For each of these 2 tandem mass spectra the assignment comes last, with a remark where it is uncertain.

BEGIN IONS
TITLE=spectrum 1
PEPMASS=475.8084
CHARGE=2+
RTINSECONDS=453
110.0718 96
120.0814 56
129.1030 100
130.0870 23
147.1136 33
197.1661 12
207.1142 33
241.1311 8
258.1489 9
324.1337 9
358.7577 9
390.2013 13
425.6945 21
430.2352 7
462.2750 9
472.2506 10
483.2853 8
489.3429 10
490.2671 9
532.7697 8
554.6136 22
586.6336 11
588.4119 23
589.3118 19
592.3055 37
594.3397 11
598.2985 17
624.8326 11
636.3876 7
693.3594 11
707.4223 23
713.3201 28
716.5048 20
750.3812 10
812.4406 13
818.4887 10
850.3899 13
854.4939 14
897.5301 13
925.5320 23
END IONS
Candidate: SFKVITKK
Reliability: 50%
Alternatives: SFKVLTKK (50%)
Leucine and isoleucine cannot be told apart here.
Observed mass: 949.602 Da
Peak annotations (best match):
129.1030 y1-H2O
120.0814 Imm-F
207.1142 a2
147.1136 y1
130.0870 y1-NH3
588.4119 y5
716.5048 y6
489.3429 y4
358.7577 y6²⁺
462.2750 b4

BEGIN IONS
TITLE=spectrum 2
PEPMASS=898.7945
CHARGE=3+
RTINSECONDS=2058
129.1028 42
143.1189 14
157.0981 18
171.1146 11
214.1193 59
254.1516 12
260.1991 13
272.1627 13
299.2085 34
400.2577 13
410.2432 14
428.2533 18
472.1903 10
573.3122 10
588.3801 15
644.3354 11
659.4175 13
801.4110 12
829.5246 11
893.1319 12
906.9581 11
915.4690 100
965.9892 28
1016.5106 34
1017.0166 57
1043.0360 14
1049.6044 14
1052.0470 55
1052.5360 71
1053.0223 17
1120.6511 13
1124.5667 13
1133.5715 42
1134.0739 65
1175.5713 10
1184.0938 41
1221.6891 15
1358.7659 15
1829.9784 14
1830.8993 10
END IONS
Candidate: GVGLTYATTPMGADHTAGYAVATNILK at M+1
Reliability: 90%
Modifications: none
Formula: C119H189N31O38S
Observed mass: 2693.362 Da (M+1 peak)
Order taken from the database: G1-V2, P10-M11, G12-D14, G18-Y19, A20-V21, T23-I25, L26-K27
Peak annotations:
915.4690 y18²⁺
1134.0739 y22²⁺ M+1
214.1193 b3
1017.0166 y20²⁺ M+1
1052.0470 y21²⁺
1133.5715 y22²⁺
129.1028 a2
1184.0938 y23²⁺
1016.5106 y20²⁺
965.9892 y19²⁺
157.0981 b2
428.2533 b5
588.3801 y5
1221.6891 y12
1358.7659 y13
1043.0360 y21-H2O²⁺
143.1189 int GL-CO
410.2432 b5-H2O
1049.6044 y10
272.1627 int GLT
1124.5667 y22-H2O²⁺
1120.6511 y11
659.4175 y6
400.2577 a5
260.1991 y2
254.1516 int GLT-H2O
801.4110 y16²⁺
906.9581 y18-NH3²⁺
829.5246 y8
644.3354 b7-H2O
171.1146 int GL
472.1903 int PMGAD
1175.5713 y23-NH3²⁺
573.3122 b6-H2O

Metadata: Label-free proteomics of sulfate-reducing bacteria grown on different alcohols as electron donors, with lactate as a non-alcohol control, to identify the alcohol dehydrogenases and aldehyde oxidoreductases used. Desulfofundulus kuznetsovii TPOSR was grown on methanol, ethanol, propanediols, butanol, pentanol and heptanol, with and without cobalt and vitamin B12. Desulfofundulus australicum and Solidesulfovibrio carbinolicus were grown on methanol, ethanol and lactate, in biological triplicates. Digestion enzyme: trypsin. Fragment spectra were generated by HCD and measured on Orbitrap Exploris 480.